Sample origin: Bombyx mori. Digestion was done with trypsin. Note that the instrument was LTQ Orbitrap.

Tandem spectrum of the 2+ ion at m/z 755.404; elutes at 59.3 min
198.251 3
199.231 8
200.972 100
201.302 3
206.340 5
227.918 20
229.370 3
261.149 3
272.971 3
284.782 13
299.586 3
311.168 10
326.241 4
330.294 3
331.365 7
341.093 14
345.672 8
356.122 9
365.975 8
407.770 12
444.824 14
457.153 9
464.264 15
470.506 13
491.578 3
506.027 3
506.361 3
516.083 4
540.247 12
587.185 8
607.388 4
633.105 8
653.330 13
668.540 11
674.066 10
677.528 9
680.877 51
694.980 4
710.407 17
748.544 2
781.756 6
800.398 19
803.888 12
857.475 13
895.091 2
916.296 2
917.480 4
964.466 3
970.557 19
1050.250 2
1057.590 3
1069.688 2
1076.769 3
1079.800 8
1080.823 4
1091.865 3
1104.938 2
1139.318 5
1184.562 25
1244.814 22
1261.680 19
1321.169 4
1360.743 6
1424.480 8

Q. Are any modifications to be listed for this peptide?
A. No modification to report.

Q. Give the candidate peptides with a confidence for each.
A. VLLPDTAFISGFVM, probability 99%

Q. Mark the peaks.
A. 326.241 b3; 540.247 y5; 653.330 y6; 710.407 b7; 800.398 y7; 857.475 b8; 970.557 b9; 1057.590 b10; 1184.562 y11; 1261.680 b12; 1360.743 b13